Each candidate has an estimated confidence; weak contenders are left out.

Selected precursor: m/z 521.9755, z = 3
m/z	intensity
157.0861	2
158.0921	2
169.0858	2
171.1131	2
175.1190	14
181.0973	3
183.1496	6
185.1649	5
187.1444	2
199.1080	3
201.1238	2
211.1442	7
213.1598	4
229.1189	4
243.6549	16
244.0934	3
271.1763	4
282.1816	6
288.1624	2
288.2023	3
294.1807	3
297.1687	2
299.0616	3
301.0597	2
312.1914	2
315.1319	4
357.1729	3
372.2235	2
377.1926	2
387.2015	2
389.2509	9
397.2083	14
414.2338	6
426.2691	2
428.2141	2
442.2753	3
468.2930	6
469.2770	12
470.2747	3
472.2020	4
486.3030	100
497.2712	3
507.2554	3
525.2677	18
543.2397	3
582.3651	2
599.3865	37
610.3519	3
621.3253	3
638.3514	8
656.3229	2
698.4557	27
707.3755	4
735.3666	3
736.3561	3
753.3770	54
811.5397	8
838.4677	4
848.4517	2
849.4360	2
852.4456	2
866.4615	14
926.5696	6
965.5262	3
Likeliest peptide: PLADQLDIVIPTIR
Estimated confidence: 99%
PTMs: none; Formula: C71H122N18O21; Intensity explained: 90%; Backbone bonds with an ion: 12 of 13; Source protein: UDP-arabinopyranose mutase (EZY11, A2PZC2); Species: Chlamydomonas reinhardtii; Neutral mass: 1562.905 Da; Specificity: one end was not made by the enzyme
Ions assigned:
158.09: y1-NH3
171.11: internal-PT-CO
175.12: y1
181.10: internal-PT-H2O
183.15: a2
185.16: internal-IV-CO
199.11: internal-PT
201.12: internal-LD-CO
211.14: b2
213.16: internal-IV
229.12: internal-LD
243.65: y4++
244.09: internal-DQ
271.18: y2-NH3
282.18: b3
288.20: y2
294.18: internal-IPT-H2O
312.19: internal-IPT
315.13: internal-ADQ
372.22: y3-NH3
389.25: y3
397.21: b4
428.21: internal-LADQ
468.29: y4-H2O
469.28: y4-NH3
472.20: internal-DQLD
486.30: y4
497.27: a5
507.26: b5-H2O
525.27: b5
582.37: y5-NH3
599.39: y5
610.35: a6
621.33: b6-NH3
638.35: b6
698.46: y6
735.37: b7-H2O
736.36: b7-NH3
753.38: b7
811.54: y7
838.47: a8
848.45: b8-H2O
849.44: b8-NH3
866.46: b8
926.57: y8
965.53: b9

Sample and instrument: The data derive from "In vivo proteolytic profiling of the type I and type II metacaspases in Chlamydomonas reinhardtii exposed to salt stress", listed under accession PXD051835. Derived from Chlamydomonas reinhardtii. Experimental condition: material: cells; extract: N-terminal peptides enriched by strong cation exchange; mix: wild type (light label) and metacaspase mutant (heavy label). Enzyme used for proteolysis: trypsin. Setup: Q Exactive HF, HCD.